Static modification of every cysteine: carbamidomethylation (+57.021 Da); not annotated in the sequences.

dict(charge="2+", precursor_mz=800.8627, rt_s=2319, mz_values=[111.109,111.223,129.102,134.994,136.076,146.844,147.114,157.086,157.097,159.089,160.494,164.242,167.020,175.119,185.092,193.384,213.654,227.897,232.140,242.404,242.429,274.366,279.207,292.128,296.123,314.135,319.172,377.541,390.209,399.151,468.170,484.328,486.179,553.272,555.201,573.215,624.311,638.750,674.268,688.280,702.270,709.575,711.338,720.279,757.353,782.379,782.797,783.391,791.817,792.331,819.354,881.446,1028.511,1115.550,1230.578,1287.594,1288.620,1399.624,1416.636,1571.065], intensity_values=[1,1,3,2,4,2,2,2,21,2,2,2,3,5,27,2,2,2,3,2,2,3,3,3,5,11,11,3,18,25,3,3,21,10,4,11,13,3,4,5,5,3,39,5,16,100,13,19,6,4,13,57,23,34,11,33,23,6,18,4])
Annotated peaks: y1 at 175.119, y2 at 232.140, y3 at 319.172, y4 at 390.209, y5 at 553.272, y6 at 624.311, y7 at 711.338, y8 at 782.379, y9 at 881.446, y10 at 1028.511, y11 at 1115.550, y12 at 1230.578, y13 at 1287.594, y14 at 1416.636, y15 2+ at 757.353, b2 at 185.092, b3 at 314.135, b5 at 486.179, b6 at 573.215, b7 at 720.279, b8 at 819.354, y14-NH3 at 1399.624, b3-H2O at 296.123, b5-H2O at 468.170, b6-H2O at 555.201, b7-H2O at 702.270, a2 at 157.097, internal-PEGD at 399.151, immonium Y at 136.076
Best candidate: SPEGDSFVASAYASGR
Match probability: 99%
Calculated mass: 1599.7165 Da; Intensity explained: 81%; Bonds covered: 15 of 15; Protein: Protein naked cuticle homolog 2 (NKD2, Q969F2); Organism: Homo sapiens; Precursor neutral mass: 1599.711 Da

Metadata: Organism(s): Homo sapiens. The spectra were recorded with HCD fragmentation.